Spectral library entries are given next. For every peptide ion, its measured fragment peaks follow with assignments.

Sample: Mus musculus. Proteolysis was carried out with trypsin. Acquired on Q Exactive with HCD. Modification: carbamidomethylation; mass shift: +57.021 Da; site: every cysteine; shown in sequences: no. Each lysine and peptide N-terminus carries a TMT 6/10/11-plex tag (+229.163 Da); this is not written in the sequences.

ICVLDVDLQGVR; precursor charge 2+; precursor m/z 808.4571
101.071/2 (imm. Q),112.087/4 (imm. R-NH3),115.087/4,116.071/4,157.097/3 (int(GV))
158.093/12 (y1-NH3),173.149/3,175.119/26 (y1),175.156/3,176.160/4
186.153/4,188.160/10,201.123/4 (int(LD-CO)),215.103/3 (int(DV)),229.119/5 (int(LD))
229.165/2,230.170/100 (tag ion),232.111/6 (int(CV-CO)),242.150/6 (int(LQ)),257.161/2 (y2-NH3)
260.106/4 (int(CV)),274.187/2 (y2),285.156/3 (int(QGV)),299.171/4 (int(LQG)),314.183/8 (y3-NH3)
315.259/29 (a1),330.130/3 (int(DVD)),331.208/5 (y3),343.254/30 (b1),376.276/5
412.276/6,442.241/4 (y4-NH3),443.214/3 (int(LDVD)),459.267/4 (y4),475.291/7 (a2)
488.218/3 (int(CVLD)),503.285/30 (b2),505.284/2,511.345/3,537.315/3
538.302/2,555.325/3 (y5-NH3),572.352/87 (y5),602.354/22 (b3),670.354/3 (y6-NH3)
687.378/3 (y6),687.443/2 (a4),715.437/9 (b4),786.447/29 (y7),830.464/36 (b5)
901.471/6 (y8),929.535/6 (b6),1014.557/7 (y9),1044.560/26 (b7),1113.629/5 (y10)
1157.646/3 (b8),1256.634/3 (y11-NH3),1273.656/9 (y11),1386.738/2,1441.756/2
1457.771/3,1458.778/9,1459.779/10,1460.782/10
Estimated confidence: near certain, 99%

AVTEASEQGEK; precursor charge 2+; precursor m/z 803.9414
110.072/3,158.118/33,158.136/3,173.150/3,175.120/4
176.160/3,184.133/5,186.077/12,186.153/3,188.128/17
188.160/4,193.031/3,200.128/3,202.144/14,230.139/12
230.170/100 (tag ion),244.155/3,273.213/24 (a1),299.062/11,301.060/5
301.207/59 (b1),332.660/3,359.251/3 (y1-NH3),360.026/3,361.027/4
372.281/10 (a2),375.249/4,376.276/38 (y1),400.277/28 (b2),416.151/3
428.160/14,431.275/3,457.299/4,471.180/5,473.330/3 (a3)
480.973/3,501.323/19 (b3),505.316/4 (y2),528.879/3,562.340/17 (y3)
630.365/13 (b4),680.323/3,682.315/4,690.399/14 (y4),701.404/14 (b5)
706.826/3,749.348/5,789.431/4,794.932/5 (p-H2O++),801.430/4 (y5-H2O)
906.468/13 (y6),917.475/10 (b7),977.511/4 (y7),1045.538/3 (b8),1207.602/5 (y9)
1232.595/3,1262.757/3,1315.661/4,1432.711/3,1438.465/3
1449.737/4,1450.730/11,1573.987/3,1578.658/3
Estimated confidence: near certain, 99%